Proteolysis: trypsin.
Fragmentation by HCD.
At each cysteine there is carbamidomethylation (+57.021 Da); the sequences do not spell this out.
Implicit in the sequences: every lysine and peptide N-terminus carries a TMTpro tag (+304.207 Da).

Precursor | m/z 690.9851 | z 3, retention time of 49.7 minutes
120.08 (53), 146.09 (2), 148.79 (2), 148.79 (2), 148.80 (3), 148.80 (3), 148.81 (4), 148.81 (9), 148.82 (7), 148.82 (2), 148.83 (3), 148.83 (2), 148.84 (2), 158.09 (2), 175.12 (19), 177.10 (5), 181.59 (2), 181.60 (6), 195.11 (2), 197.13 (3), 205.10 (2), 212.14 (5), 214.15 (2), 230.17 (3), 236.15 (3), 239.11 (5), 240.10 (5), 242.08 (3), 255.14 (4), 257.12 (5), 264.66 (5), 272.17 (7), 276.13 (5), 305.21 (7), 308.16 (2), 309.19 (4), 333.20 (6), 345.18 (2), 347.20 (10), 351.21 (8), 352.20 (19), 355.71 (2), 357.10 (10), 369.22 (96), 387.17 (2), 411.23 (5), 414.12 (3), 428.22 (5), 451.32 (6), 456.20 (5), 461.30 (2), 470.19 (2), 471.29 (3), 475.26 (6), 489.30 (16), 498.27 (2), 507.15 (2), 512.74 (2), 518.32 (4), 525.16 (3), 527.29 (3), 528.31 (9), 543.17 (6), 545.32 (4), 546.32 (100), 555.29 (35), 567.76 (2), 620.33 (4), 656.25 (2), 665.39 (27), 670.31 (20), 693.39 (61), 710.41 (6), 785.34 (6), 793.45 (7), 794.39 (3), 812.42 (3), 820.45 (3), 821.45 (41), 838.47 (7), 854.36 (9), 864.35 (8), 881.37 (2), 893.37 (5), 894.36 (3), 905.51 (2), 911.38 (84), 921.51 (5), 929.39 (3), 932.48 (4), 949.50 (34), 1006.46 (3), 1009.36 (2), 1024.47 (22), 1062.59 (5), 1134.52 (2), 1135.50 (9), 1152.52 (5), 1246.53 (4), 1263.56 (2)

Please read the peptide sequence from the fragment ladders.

Since the precursor at m/z 690.9851 has charge 3+, its neutral mass is 2069.933 Da.

y ladder, read from the C-terminal end, beginning with water plus a proton (19.018):
y1 175.12: +156.10 = R
y2 272.17: +97.05 = P
y3 369.22: +97.05 = P
y4 498.27: +129.05 = E
y5 555.29: +57.02 = G
y6 670.31: +115.02 = D
y7 785.34: +115.03 = D
y 1009.36: +224.02 = a gap, not read here
What is left from the last y ion to MH+: 1061.58 = a gap, not read here

b ladder, starting at 1.007 for a proton, read from the N-terminus:
b2 489.30: +488.29 = a gap that could be P + S, after taking off the terminal +304.21
b3 546.32: +57.02 = G
b4 693.39: +147.07 = F
b5 821.45: +128.06 = Q
b6 949.50: +128.05 = Q
b7 1062.59: +113.09 = L/I

Reading, N- to C-terminus: [488.29 Da]GFQQL[224.02 Da]DDGEPPR (unresolved stretches are given as masses). Leu and Ile weigh the same, so both are written L.

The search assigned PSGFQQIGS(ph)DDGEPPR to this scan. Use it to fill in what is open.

Gap 488.29 -> (tmtpro)-PS (488.292)
Gap 224.02 -> GS(ph) (224.020)
Its calculated mass is 2069.938 Da, and the precursor gives 2069.933.

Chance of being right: 0.99
Interpreted peaks: 120.08 imm F, 158.09 y1-NH3, 175.12 y1, 177.10 int. GF-CO, 195.11 int. PP, 205.10 int. GF, 255.14 y2-NH3, 257.12 int. QQ, 272.17 y2, 276.13 int. FQ, 305.21 tag ion, 351.21 y3-H2O, 352.20 y3-NH3, 369.22 y3, 456.20 y9-H3PO4++, 461.30 a2, 471.29 b2-H2O, 489.30 b2, 498.27 y4, 512.74 y10-H3PO4++, 518.32 a3, 528.31 b3-H2O, 546.32 b3, 555.29 y5, 665.39 a4, 670.31 y6, 693.39 b4, 785.34 y7, 793.45 a5, 821.45 b5, 854.36 y8-H3PO4, 911.38 y9-H3PO4, 921.51 a6, 932.48 b6-NH3, 949.50 b6, 1009.36 y9, 1024.47 y10-H3PO4, 1062.59 b7, 1152.52 y11-H3PO4